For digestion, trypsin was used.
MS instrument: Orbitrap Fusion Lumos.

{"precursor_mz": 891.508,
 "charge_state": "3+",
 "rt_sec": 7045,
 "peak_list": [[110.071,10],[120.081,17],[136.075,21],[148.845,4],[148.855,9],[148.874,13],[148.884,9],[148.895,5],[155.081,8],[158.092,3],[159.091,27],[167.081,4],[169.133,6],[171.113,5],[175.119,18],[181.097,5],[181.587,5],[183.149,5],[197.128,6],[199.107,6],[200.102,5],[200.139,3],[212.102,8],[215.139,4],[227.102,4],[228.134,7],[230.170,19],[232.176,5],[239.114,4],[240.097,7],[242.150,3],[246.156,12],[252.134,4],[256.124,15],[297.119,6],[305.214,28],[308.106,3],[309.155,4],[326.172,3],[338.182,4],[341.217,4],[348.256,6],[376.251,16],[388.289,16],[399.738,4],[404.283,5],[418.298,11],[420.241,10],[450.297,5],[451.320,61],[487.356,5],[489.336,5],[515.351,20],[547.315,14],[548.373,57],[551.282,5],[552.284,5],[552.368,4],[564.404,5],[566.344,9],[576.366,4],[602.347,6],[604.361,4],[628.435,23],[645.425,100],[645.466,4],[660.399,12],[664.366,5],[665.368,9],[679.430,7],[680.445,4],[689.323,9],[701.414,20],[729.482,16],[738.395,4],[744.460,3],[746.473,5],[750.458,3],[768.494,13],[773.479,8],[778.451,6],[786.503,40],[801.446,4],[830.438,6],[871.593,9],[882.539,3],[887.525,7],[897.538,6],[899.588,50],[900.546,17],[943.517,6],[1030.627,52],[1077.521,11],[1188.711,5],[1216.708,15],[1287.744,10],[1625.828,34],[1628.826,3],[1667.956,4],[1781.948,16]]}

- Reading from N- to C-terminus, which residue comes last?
  That is lysine (K).

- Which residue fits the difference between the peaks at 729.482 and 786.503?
  The interval measures 57.021 and matches glycine (G), residue mass 57.021.

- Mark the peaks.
  451.320 [y(1)]; 548.373 [y(2)]; 645.425 [y(3)]; 746.473 [y(4)]; 900.546 [y(6)]; 515.351 [b(2)]; 628.435 [b(3)]; 729.482 [b(4)]; 786.503 [b(5)]; 899.588 [b(6)]; 1030.627 [b(7)]; 1216.708 [b(8)]; 1287.744 [b(9)]; 882.539 [y(6)-H2O]; 768.494 [b(5)-H2O]; 487.356 [a(2)]; 871.593 [a(6)]; 1188.711 [a(8)]; 155.081 [internal PG]; 171.113 [internal GL]; 181.097 [internal TP-H2O]; 197.128 [internal LT-H2O]; 199.107 [internal TP]; 200.102 [internal AQ]; 215.139 [internal LT]; 159.091 [imm(W)]; 305.214 [whole tag]

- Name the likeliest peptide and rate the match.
  [TMTpro]-PLLTGLMWAQQGATPGTPPK[TMTpro], probability 0.99

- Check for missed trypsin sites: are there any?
  No site was missed.

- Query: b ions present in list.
  b2, b3, b4, b5, b6, b7, b8 and b9.

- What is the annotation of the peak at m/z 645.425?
  m/z 645.425 is due to y(3), that is, the last 3 residues (PPK), charge 1+.

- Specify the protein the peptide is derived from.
  Mannosyl-oligosaccharide glucosidase (Mogs, Q80UM7), residues 112 to 131.